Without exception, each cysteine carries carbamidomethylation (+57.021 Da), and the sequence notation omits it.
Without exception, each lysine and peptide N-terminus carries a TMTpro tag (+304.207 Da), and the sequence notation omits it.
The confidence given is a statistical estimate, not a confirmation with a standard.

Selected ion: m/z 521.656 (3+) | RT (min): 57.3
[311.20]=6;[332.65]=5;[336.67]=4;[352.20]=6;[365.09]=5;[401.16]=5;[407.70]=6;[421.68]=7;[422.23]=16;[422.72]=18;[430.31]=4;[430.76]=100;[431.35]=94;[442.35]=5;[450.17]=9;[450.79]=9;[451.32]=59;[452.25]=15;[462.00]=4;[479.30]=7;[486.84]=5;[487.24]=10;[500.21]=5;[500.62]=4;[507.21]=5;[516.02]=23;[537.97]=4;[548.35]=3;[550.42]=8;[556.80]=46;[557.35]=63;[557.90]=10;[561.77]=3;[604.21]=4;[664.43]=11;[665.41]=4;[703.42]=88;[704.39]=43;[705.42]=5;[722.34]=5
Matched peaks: 451.32 (y1 +K), 550.42 (y2 +V), 664.43 (y3 +N), 430.76 (y5²⁺ +PV), 604.21 (b4), 703.42 (b5 +V), 450.17 (b7²⁺ +PV), 556.80 (b9²⁺ +NV), 516.02 (prec-H2O³⁺), 452.25 (y1+i), 665.41 (y3+i), 704.39 (b5+i)
Leading candidate: ANGGVPVNVK
Reliability: firm
Modifications: only the fixed ones
Elemental formula: C57[13C]14H121N15[15N]4O19
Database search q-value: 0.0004

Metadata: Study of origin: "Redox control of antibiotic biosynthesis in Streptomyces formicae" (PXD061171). The material is from Streptomyces formicae. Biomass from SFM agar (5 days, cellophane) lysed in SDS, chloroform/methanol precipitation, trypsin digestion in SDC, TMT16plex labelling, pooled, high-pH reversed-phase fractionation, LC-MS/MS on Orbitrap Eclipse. Recorded for this sample: material: whole-cell biomass; medium: SFM agar; time: 5 days growth. The proteins were cleaved with trypsin. Spectra were acquired by CID fragmentation; the instrument was Orbitrap Eclipse. The fragment scans are low resolution (about ±0.5 m/z).